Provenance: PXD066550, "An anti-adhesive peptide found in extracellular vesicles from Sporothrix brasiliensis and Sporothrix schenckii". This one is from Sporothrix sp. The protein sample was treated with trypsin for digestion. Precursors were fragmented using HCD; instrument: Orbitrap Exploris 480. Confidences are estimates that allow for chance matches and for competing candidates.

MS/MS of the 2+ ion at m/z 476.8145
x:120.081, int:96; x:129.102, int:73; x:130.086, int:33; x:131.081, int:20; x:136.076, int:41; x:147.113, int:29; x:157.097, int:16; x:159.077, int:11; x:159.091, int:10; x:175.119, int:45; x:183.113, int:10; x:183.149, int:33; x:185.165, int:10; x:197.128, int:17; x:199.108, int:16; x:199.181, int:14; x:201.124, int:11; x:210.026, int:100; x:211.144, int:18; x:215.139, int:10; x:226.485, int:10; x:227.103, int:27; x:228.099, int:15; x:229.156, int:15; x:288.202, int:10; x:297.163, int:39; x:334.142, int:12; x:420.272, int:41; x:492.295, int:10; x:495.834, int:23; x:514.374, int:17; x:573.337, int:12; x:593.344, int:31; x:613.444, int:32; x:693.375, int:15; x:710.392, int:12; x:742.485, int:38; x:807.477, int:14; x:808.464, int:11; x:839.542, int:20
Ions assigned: y1 at 175.12, a2 at 183.15, b2 at 211.14, y2 at 288.20, y7^2 at 420.27, y4 at 514.37, y6 at 742.49, y7 at 839.54
Top hit: LPVELLLR
Confidence in the match: toss-up, 40%
Competing matches: IPEVLLLR, toss-up, 40%
More than one peptide fits the precursor and some of the fragments.
Measured neutral mass: 951.614 Da